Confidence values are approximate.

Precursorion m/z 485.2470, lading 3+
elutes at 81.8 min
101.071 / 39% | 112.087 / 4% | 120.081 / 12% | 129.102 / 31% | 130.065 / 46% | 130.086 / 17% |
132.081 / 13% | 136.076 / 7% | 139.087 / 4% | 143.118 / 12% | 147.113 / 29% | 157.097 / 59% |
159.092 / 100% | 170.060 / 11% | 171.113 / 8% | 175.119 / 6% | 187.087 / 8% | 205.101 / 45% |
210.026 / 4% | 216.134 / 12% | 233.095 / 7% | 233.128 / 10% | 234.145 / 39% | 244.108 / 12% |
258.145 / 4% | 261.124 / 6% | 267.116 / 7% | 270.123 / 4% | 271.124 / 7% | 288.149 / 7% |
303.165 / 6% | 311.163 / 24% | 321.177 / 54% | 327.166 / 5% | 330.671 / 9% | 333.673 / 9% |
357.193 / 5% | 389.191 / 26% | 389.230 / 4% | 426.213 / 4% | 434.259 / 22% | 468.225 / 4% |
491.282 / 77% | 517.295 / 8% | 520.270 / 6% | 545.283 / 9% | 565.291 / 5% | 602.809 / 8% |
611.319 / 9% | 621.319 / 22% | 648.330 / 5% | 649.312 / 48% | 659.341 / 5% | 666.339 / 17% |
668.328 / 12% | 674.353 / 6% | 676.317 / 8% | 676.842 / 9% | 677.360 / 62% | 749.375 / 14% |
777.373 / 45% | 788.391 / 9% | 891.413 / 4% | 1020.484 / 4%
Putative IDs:
1. TMRPYQWGLSSK, secure
Elemental formula: C65H100N18O18S
Monoisotopic mass: 1452.7184 Da
Mass error: +0.6 ppm
Bond coverage: 9 of 11
Protein: Trichohyalin (LtaPh_2210000, A0A640KG94)
Position in protein: 530-541
Organism: Leishmania tarentolae
Annotated peaks: immonium Q at 101.071, immonium R-NH3 at 112.087, y1-H2O at 129.102, y1-NH3 at 130.086, immonium Y at 136.076, internal GL-CO at 143.118, y1 at 147.113, immonium W at 159.092, internal GL at 171.113, a2 at 205.101, y2-H2O at 216.134, b2 at 233.095, internal PY-CO at 233.128, y2 at 234.145, internal WG at 244.108, internal GLS at 258.145, internal PY at 261.124, internal MR at 288.149, y3-H2O at 303.165, y3 at 321.177, y6-NH3^2 at 330.671, internal WGL at 357.193, y4 at 434.259, y5 at 491.282, internal RPYQ at 545.283, y10-NH3^2 at 602.809, y10^2 at 611.319, a5 at 621.319, b5 at 649.312, y11-NH3^2 at 668.328, y11^2 at 676.842, y6 at 677.360, a6 at 749.375, b6 at 777.373, y7-NH3 at 788.391

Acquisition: Organisms in this study: Leishmania tarentolae and Trypanosoma cruzi cruzi. Digestion: trypsin. Spectra were recorded on Q Exactive using HCD fragmentation.